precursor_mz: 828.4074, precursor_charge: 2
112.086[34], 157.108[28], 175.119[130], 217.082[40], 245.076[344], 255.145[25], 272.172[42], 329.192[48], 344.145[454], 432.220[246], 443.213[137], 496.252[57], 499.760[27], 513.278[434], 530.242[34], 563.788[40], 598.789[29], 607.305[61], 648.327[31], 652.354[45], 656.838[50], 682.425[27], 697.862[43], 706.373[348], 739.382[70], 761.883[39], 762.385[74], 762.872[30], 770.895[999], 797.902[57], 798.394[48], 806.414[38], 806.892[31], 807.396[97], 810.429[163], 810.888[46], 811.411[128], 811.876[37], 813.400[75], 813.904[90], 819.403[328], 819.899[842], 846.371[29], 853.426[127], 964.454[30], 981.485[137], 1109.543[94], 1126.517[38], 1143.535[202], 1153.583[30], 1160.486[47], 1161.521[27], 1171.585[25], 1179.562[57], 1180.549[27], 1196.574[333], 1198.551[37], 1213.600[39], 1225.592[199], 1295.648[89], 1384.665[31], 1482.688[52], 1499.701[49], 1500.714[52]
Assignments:
y1 175.12
y2 272.17
y3 329.19
y5 513.28
y9++ 499.76
y10++ 563.79
y11 1213.60
y11++ 607.31
y12++ 656.84
y13++ 706.37
y14++ 770.90
b2 245.08
b3 344.15
b4 443.21
b5 530.24
b10 1143.54
y1-H2O 157.11
y2-NH3 255.15
y5-NH3 496.25
y6-NH3 652.35
y7-NH3 739.38
y8-NH3 853.43
y9-NH3 981.49
y10-NH3 1109.54
y11-NH3 1196.57
y11-NH3++ 598.79
y12-NH3 1295.65
y12-NH3++ 648.33
y13-NH3++ 697.86
y14-H2O++ 761.88
y14-NH3++ 762.39
b10-NH3 1126.52
a2 217.08
p-H2O++ 819.40
p-NH3++ 819.90
imm(R-NH3) 112.09
Interpretation: DEVVSQQNSRPSGPR
P(correct): 99%
Other possibilities: none
PTMs: none | Formula: C66H110N24O26 | Monoisotopic mass: 1654.8023 Da | Mass error: -1.2 ppm | Bonds covered: 10 of 14 | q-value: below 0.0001 | Organism: Akkermansia muciniphila | Residues the ladder does not order: Q7-R10, P11-S12

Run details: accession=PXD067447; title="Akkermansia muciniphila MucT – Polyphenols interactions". The sample was taken from Akkermansia muciniphila ATCC BAA-835. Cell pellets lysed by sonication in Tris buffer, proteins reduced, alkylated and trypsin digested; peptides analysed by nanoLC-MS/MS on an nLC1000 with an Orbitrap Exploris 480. Recorded for this sample: strain: MucT (ATCC BAA-835); material: cells; medium: basal medium; treatment: vehicle control; time: 21 h. Enzyme used for proteolysis: trypsin. These are HCD spectra acquired on Orbitrap Exploris 480.